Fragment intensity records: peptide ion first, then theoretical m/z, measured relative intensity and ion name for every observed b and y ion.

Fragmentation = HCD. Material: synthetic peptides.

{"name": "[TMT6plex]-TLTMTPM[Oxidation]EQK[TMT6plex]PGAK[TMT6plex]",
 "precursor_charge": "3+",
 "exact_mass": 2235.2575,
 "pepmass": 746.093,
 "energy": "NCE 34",
 "m_z": [301.197,331.218,376.276,444.302,479.826,504.334,543.855,545.350,601.387,608.377,676.390,730.421,777.438,780.945,818.446,846.465,896.989,953.531],
 "ab": [2,29,16,16,14,8,18,21,100,6,19,11,29,3,11,2,3,2],
 "ion": ["y4++","b1","y1","b2","y5++","y3","y6++","b3","y4","y7++","b4","y9++","b5","y10++","b10++","y11++","y12++","y13++"]}

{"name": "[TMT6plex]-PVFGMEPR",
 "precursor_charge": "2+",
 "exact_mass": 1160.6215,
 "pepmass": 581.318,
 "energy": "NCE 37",
 "m_z": [175.119,272.172,401.214,426.291,532.255,573.360,589.276,630.381,736.345,761.422,835.413,890.464],
 "ab": [17,100,1,11,1,7,3,10,5,14,3,43],
 "ion": ["y1","y2","y3","b2","y4","b3","y5","b4","y6","b5","y7","b6"]}

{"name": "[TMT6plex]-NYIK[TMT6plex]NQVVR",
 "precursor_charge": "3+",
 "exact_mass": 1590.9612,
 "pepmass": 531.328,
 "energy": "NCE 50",
 "m_z": [175.119,274.187,344.213,373.256,486.811,489.313,501.314,507.276,546.334,610.364,615.357,620.361,709.432,972.615,1091.661],
 "ab": [100,12,71,8,1,31,8,80,20,8,9,31,1,1,3],
 "ion": ["y1","y2","b1","y3","y6++","b4++","y4","b2","b5++","b6++","y5","b3","b8++","y6","b5"]}

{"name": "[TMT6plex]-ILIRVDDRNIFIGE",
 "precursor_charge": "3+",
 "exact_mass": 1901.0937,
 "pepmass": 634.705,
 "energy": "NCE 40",
 "m_z": [148.060,205.082,318.166,343.254,363.265,412.800,456.338,470.313,527.827,569.422,662.899,719.441,780.431,792.975,848.462,939.619,963.489,1054.646,1078.516,1177.585],
 "ab": [30,46,8,27,40,3,41,100,49,19,8,14,10,11,30,5,35,3,8,6],
 "ion": ["y1","y2","y3","b1","b4++","b5++","b2","b6++","b7++","b3","b9++","b10++","y13++","b11++","y7","b6","y8","b7","y9","y10"]}

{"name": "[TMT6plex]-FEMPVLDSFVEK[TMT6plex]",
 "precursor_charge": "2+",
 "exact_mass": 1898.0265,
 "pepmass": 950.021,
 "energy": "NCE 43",
 "m_z": [376.276,377.239,505.318,506.281,604.387,637.322,734.374,751.455,833.443,838.487,946.527,953.514,1061.554,1066.598,1148.586,1165.667,1262.719,1295.654,1394.723],
 "ab": [32,35,20,100,12,38,10,6,15,15,4,6,11,5,4,1,6,2,1],
 "ion": ["y1","b1","y2","b2","y3","b3","b4","y4","b5","y5","b6","y6","b7","y7","b8","y8","y9","b9","b10"]}

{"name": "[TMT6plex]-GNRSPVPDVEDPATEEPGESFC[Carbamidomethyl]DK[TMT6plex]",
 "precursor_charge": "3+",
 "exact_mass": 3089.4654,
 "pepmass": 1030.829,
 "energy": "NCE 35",
 "m_z": [279.172,322.688,326.170,376.276,420.748,469.274,491.303,526.788,557.336,576.322,584.779,640.843,644.368,651.333,698.357,741.421,746.883,782.402,798.402,832.926,840.489,885.434,897.447,961.968,1014.476,1052.569,1071.498,1151.637,1168.551,1280.680,1297.593,1358.106,1395.707,1426.636,1527.683,1563.797,1598.721,1695.773,1793.887,1922.929],
 "ab": [3,2,1,39,9,3,11,51,4,6,11,12,3,20,100,2,7,9,13,5,12,24,9,5,7,19,13,3,61,9,8,2,36,6,4,2,2,10,2,2],
 "ion": ["b3++","b4++","y3++","y1","b6++","b7++","y2","b8++","b3","b9++","y8++","b10++","b4","y3","b11++","b5","b12++","b13++","y4","b14++","b6","y5","b15++","b16++","y6","b8","y7","b9","y8","b10","y9","b23++","b11","y10","y11","b13","y12","y13","b15","b16"]}

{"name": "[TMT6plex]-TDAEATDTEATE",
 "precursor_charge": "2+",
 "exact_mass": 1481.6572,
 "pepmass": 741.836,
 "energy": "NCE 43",
 "m_z": [148.060,249.108,331.218,446.245,517.282,646.325,717.362,818.409,933.436,1034.484],
 "ab": [2,2,13,65,47,100,39,4,23,4],
 "ion": ["y1","y2","b1","b2","b3","b4","b5","b6","b7","b8"]}

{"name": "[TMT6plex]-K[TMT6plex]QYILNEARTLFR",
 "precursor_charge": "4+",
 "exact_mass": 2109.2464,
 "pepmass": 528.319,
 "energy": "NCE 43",
 "m_z": [175.119,218.139,294.218,322.187,346.714,358.247,382.232,435.271,439.779,446.754,496.321,503.775,525.652,536.319,552.863,560.317,587.428,597.029,609.884,616.859,646.052,674.405,692.420,698.391,709.924,715.487,762.420,878.550,892.500],
 "ab": [76,1,18,16,6,48,100,16,87,2,72,4,7,41,34,10,5,4,41,11,8,20,2,7,5,3,11,4,3],
 "ion": ["y1","y3++","b1++","y2","y5++","b2++","y6++","y3","b3++","y7++","b4++","y8++","b9+++","y4","b5++","y9++","b1","b11+++","b6++","y10++","b12+++","b7++","y5","y11++","b8++","b2","y12++","b3","y7"]}

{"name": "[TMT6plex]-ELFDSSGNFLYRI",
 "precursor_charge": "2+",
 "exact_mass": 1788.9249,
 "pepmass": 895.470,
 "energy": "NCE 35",
 "m_z": [288.203,359.213,451.266,472.297,564.350,619.365,711.419,734.392,821.424,825.462,829.922,882.483,908.456,965.478,969.515,1056.547,1079.521,1171.574,1226.589,1318.643,1339.673,1431.727],
 "ab": [6,78,7,41,4,21,5,84,15,3,23,8,10,15,10,100,47,23,28,42,15,31],
 "ion": ["y2","b1","y3","b2","y4","b3","y5","b4","b5","y6","b12++","y7","b6","b7","y8","y9","b8","y10","b9","y11","b10","y12"]}

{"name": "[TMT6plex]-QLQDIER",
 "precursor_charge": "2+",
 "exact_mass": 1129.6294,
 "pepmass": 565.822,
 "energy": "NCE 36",
 "m_z": [175.119,304.162,358.229,417.246,471.313,532.273,599.371,660.331,714.398,773.415,827.482,956.525],
 "ab": [56,4,27,62,18,5,12,7,100,17,17,21],
 "ion": ["y1","y2","b1","y3","b2","y4","b3","y5","b4","y6","b5","b6"]}

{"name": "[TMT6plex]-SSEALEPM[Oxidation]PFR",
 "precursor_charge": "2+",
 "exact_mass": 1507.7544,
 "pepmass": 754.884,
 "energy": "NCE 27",
 "m_z": [175.119,317.202,404.234,419.240,533.277,604.314,663.328,717.398,792.371,846.441,976.492,1090.529,1192.567],
 "ab": [16,17,7,9,19,22,67,18,6,100,10,9,5],
 "ion": ["y1","b1","b2","y3","b3","b4","y5","b5","y6","b6","y8","b8","y10"]}